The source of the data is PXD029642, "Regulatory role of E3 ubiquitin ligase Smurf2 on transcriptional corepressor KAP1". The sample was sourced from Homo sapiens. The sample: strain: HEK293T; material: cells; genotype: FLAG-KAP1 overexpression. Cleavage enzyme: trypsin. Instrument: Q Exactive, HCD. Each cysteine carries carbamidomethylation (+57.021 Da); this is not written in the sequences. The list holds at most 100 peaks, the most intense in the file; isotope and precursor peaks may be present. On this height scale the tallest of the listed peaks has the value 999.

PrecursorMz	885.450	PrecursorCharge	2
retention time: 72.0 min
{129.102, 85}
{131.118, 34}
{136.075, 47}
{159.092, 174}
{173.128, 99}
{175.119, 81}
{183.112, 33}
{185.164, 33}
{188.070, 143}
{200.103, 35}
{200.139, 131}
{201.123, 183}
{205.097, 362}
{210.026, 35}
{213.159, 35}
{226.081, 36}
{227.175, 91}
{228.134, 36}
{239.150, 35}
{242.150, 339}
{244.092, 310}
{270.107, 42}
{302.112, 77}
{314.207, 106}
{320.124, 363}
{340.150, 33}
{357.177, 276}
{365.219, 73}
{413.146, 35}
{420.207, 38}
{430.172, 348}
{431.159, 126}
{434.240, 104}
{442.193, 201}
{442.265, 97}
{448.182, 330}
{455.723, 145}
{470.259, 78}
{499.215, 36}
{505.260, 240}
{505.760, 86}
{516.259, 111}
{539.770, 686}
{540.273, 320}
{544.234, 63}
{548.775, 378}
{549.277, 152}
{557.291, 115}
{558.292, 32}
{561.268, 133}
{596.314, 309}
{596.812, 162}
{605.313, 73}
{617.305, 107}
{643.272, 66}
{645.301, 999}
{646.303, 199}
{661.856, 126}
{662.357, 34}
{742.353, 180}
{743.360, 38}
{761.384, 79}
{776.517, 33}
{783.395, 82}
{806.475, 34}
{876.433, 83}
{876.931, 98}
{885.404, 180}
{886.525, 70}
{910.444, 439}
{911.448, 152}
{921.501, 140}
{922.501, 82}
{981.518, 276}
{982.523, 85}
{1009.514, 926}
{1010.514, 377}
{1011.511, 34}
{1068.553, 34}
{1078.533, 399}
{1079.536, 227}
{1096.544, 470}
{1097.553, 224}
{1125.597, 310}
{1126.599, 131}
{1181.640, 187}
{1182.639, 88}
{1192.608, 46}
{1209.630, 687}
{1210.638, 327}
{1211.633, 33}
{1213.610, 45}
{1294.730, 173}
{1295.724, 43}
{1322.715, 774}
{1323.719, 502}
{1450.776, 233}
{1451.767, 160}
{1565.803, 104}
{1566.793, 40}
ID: VRMEEPPAVSLLQDW
Confidence in the match: near certain, 99%
PTMs: none
Theoretical neutral mass: 1768.8818 Da
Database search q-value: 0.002
Protein match: Spindlin interactor and repressor of chromatin-binding protein (SPINDOC, Q9BUA3)
Position in protein: 328-342
Species: Homo sapiens
Annotated peaks:
  205.097 y1
  320.124 y2
  448.182 y3
  561.268 y4
  761.384 y6
  1125.597 y10
  516.259 b4
  645.301 b5
  742.353 b6
  420.207 b7^2
  910.444 b8
  455.723 b8^2
  1009.514 b9
  505.260 b9^2
  1096.544 b10
  548.775 b10^2
  1209.630 b11
  605.313 b11^2
  1322.715 b12
  661.856 b12^2
  1450.776 b13
  1565.803 b14
  783.395 b14^2
  302.112 y2-H2O
  430.172 y3-H2O
  431.159 y3-NH3
  544.234 y4-NH3
  239.150 b2-NH3
  1078.533 b10-H2O
  539.770 b10-H2O^2
  1192.608 b11-NH3
  596.314 b11-H2O^2
  617.305 a5
  981.518 a9
  1068.553 a10
  1181.640 a11
  876.433 precursor-H2O^2
  876.931 precursor-NH3^2
  173.128 internal SL-CO
  183.112 internal SL-H2O
  201.123 internal SL
  227.175 internal LL
  242.150 internal LQ
  244.092 internal QD
  314.207 internal SLL
  357.177 internal LQD
  365.219 internal PPAV
  442.265 internal SLLQ
  470.259 internal LLQD
  159.092 imm W
  505.760 b9^2+i
  540.273 b10-H2O^2+i
  549.277 b10^2+i
  596.812 b11-H2O^2+i
  646.303 b5+i
  662.357 b12^2+i
  743.360 b6+i
  911.448 b8+i
  982.523 a9+i
  1010.514 b9+i
  1011.511 b9+2i
  1079.536 b10-H2O+i
  1097.553 b10+i
  1126.599 y10+i
  1182.639 a11+i
  1210.638 b11+i
  1211.633 b11+2i
  1323.719 b12+i
  1566.793 b14+i